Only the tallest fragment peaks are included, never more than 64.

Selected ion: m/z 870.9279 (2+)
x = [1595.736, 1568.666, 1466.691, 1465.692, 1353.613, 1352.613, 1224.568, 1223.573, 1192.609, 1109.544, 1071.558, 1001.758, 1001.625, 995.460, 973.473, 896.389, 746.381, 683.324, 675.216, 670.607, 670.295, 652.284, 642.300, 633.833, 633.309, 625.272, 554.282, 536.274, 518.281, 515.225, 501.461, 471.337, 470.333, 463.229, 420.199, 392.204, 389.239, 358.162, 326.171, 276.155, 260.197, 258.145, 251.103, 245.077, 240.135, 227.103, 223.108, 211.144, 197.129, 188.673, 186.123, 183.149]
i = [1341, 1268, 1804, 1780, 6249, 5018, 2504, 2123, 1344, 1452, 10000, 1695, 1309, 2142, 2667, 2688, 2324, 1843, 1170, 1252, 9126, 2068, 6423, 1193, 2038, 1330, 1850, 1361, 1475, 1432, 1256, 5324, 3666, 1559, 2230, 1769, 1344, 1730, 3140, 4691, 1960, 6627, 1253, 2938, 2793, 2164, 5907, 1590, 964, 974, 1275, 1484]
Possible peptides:
1. SYGGPAHPEVIDEIEK | 99%
Modifications: none
Elemental formula: C77H117N19O27
Error: +2.7 ppm
Bond coverage: 8 of 15
Protein's organism: Chlorobaculum tepidum
Termini: one end was not made by the enzyme
Fragment assignments: y_2 = 276.155; y_3 = 389.239; y_4 = 518.281; y_5 = 633.309; y_9 = 1071.558; b_2 = 251.103; b_7 = 670.295; b_9 = 896.389; b_10 = 995.460; b_12 = 1223.573; b_13 = 1352.613; b_14 = 1465.692; y_2-18 = 258.145; b_6-18 = 515.225; b_7-18 = 652.284; a_2 = 223.108; a_7 = 642.300; internal PE = 227.103; internal DE = 245.077; internal PEV = 326.171; internal IDE = 358.162; internal HPEV = 463.229; internal PEVID = 554.282; internal PEVIDE = 683.324; b_12+i = 1224.568; b_13+i = 1353.613; b_14+i = 1466.691

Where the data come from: The sample material stems from Chlorobaculum tepidum TLS. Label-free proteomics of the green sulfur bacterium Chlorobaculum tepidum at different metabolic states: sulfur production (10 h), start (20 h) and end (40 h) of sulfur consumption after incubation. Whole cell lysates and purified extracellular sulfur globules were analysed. The sample: material: whole cell lysate; time: 40 hours post incubation. The peptides come from proteins digested with trypsin. Spectra were acquired by HCD fragmentation.